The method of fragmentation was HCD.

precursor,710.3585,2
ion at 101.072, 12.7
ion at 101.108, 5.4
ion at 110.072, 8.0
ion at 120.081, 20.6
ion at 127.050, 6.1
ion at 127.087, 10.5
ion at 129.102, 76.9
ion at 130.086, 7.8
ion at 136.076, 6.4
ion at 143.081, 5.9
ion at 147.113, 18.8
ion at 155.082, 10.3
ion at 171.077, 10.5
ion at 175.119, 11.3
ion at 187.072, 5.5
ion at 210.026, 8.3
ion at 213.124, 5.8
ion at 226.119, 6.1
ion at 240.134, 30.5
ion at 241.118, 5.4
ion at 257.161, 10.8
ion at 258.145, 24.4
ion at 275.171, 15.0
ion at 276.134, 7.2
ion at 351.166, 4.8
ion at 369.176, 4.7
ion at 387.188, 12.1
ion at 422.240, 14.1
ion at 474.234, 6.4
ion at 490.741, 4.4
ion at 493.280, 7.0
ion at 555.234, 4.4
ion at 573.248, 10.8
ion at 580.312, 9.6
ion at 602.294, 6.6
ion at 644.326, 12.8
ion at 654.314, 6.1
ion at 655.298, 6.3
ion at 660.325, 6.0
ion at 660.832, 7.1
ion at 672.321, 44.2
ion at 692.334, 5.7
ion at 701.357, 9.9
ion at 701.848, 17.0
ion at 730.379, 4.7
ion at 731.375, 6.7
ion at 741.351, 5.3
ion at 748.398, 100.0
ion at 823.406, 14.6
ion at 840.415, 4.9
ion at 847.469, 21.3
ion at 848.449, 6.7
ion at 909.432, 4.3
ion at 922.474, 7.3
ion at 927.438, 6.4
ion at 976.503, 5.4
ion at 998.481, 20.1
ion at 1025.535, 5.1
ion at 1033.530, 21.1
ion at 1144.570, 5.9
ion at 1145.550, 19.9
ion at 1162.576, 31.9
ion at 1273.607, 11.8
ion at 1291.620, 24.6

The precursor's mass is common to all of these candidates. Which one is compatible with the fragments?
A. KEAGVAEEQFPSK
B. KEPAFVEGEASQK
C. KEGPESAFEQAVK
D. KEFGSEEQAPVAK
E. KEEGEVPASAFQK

Answer E: KEEGEVPASAFQK. In terms of matched b and y ions, the counts are 5 for A, 7 for B, 5 for C, 5 for D and 20 for E.

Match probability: 99%
Peak annotations: [(147.113, "y1"), (275.171, "y2"), (422.240, "y3"), (493.280, "y4"), (580.312, "y5"), (748.398, "y7"), (847.469, "y8"), (976.503, "y9"), (1033.530, "y10"), (1162.576, "y11"), (1291.620, "y12"), (258.145, "b2"), (387.188, "b3"), (573.248, "b5"), (672.321, "b6"), (840.415, "b8"), (927.438, "b9"), (998.481, "b10"), (1145.550, "b11"), (1273.607, "b12"), (129.102, "y1-H2O"), (130.086, "y1-NH3"), (257.161, "y2-H2O"), (731.375, "y7-NH3"), (1144.570, "y11-H2O"), (240.134, "b2-H2O"), (241.118, "b2-NH3"), (369.176, "b3-H2O"), (654.314, "b6-H2O"), (655.298, "b6-NH3"), (909.432, "b9-H2O"), (490.741, "b10-H2O(2+)"), (101.108, "a1"), (644.326, "a6"), (701.357, "prec-H2O(2+)"), (701.848, "prec-NH3(2+)"), (187.072, "int. EG"), (276.134, "int. FQ"), (474.234, "int. PASAF"), (602.294, "int. PASAFQ"), (101.072, "imm(Q)"), (120.081, "imm(F)")]